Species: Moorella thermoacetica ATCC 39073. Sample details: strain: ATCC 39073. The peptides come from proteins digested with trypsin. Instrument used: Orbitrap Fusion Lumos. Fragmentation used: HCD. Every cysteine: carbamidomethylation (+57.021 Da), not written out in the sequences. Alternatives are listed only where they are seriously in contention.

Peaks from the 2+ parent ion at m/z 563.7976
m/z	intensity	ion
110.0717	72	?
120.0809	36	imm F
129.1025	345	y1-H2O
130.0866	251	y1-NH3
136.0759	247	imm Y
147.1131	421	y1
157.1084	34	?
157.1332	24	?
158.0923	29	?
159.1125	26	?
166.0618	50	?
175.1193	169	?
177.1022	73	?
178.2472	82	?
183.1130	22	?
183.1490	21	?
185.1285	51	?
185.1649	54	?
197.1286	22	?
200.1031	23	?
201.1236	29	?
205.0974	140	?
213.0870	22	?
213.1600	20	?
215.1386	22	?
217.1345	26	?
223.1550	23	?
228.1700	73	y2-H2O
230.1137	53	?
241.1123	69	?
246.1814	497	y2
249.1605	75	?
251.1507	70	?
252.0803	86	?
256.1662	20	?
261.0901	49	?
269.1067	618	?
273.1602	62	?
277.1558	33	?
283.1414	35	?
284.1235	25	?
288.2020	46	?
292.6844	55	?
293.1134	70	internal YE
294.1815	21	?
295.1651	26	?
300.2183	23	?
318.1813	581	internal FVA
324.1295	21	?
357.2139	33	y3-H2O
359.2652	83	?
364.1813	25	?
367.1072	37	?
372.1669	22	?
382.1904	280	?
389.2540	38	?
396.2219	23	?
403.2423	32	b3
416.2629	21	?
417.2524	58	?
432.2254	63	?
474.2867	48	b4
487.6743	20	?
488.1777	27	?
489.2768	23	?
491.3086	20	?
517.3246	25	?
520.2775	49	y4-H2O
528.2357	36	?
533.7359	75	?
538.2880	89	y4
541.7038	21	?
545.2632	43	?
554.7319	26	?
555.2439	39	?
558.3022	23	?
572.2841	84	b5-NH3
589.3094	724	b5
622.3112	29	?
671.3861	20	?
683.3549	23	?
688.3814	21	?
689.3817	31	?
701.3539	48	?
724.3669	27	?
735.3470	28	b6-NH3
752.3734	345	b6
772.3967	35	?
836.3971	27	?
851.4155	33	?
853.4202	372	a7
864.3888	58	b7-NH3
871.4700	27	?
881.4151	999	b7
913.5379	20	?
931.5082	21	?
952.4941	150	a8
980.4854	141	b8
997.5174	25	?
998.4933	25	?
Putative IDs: {"RFVADYEVK": "99%"}
PTMs: none
Precursor error: -1.1 ppm
Precursor neutral mass: 1125.581 Da
Residues the ladder does not order: R1-V3
Probable co-eluting peptide: GVVVAPDAATAR/2 at m/z 563.81, with y1 = 175.1193, b3 = 256.1662, y5 = 489.2768, y7 = 701.3539, y8 = 772.3967, y9 = 871.4700